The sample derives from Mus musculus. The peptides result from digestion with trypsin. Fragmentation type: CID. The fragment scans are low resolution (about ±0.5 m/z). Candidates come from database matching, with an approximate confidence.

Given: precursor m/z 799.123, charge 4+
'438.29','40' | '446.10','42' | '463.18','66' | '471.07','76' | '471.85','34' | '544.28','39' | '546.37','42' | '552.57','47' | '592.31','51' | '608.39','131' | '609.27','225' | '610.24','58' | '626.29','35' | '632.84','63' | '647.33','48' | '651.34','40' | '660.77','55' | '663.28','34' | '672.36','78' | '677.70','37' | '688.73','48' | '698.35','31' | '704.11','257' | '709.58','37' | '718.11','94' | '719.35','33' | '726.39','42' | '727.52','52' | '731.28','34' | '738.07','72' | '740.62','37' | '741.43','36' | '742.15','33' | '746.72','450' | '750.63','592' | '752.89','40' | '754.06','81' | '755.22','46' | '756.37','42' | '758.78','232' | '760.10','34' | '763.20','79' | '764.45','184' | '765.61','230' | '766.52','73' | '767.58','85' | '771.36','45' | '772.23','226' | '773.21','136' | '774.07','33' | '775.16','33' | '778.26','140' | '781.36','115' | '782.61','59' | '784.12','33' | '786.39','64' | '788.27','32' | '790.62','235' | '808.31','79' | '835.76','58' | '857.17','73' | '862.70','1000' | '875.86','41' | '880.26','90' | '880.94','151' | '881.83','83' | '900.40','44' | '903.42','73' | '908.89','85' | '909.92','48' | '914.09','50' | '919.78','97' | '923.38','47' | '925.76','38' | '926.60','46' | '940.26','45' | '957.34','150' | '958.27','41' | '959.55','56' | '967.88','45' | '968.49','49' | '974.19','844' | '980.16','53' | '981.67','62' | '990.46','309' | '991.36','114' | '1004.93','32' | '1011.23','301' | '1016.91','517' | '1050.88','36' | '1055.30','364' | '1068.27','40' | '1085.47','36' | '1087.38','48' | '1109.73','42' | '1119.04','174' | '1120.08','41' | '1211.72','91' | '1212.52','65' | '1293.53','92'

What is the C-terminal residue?
Residue: glutamine (Q).

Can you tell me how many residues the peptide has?
Length: 26 residues.

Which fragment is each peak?
b12++ = 750.63, b17++ = 1055.30, y6+ = 772.23, y5+ = 609.27, b18++ = 1119.04, b14++ = 880.94, y8+ = 957.34, y6+ 13C = 773.21, b10++ = 608.39, b21++ = 1293.53, b20++ = 1211.72, b15++ = 908.89, y5+ 13C = 610.24, b8+ = 959.55, b4+ = 647.33, b9+ = 1087.38, b3+ = 546.37, y8+ 13C = 958.27, y9+ = 1085.47

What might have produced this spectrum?
- (+229.16)-TSQTGPSAQQQRPYGYEQGQYGNYQQ	very strong, 99%